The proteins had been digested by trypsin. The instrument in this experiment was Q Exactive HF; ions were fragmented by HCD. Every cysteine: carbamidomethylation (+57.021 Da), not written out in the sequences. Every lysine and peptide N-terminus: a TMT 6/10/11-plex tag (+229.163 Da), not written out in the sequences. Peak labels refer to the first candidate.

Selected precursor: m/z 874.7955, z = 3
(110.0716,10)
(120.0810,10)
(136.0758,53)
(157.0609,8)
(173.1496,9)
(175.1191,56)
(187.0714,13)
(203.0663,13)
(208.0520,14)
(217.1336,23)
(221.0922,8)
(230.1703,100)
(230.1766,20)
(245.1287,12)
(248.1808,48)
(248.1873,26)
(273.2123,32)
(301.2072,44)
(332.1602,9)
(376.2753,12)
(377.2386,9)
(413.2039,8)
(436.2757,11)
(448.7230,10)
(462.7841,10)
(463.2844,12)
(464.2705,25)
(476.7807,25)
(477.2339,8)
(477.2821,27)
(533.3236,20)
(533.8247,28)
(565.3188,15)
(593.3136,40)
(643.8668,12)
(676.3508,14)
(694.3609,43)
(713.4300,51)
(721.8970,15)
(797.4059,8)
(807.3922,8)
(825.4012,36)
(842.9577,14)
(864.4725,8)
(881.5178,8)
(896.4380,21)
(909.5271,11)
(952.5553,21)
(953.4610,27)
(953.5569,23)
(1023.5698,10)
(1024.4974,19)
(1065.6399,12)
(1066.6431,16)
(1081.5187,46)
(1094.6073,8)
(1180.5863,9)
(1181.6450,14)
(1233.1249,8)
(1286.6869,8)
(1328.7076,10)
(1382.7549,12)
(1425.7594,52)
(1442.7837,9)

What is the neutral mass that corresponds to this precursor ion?
Applying (m/z − 1.00728) × 3 yields 2621.365 Da.

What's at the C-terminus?
Arginine [R].

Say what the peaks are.
120.08 [imm F], 136.08 [imm Y], 175.12 [y1], 217.13 [int. PF-28], 230.17 [intact tag], 245.13 [int. PF], 273.21 [a1], 301.21 [b1], 332.16 [int. PFS], 436.28 [a2], 464.27 [b2], 565.32 [a3], 593.31 [b3], 676.35 [b4-18], 694.36 [b4], 713.43 [y7], 721.90 [y14^2+], 797.41 [a5], 807.39 [b5-18], 825.40 [b5], 896.44 [b6], 909.53 [y9-17], 953.46 [b7], 1023.57 [y10-17], 1024.50 [b8], 1081.52 [b9], 1094.61 [y11-17], 1180.59 [b10], 1181.65 [y12-17], 1328.71 [y13-17], 1425.76 [y14-17], 1442.78 [y14]

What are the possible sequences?
1. AYETMAGAGVPFSANGRPLASGIR (99%)

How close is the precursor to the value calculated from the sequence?
That is an error of +2.3 ppm, since the calculated m/z is 874.7935.

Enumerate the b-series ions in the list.
b1, b2, b3, b4, b5, b6, b7, b8, b9 and b10.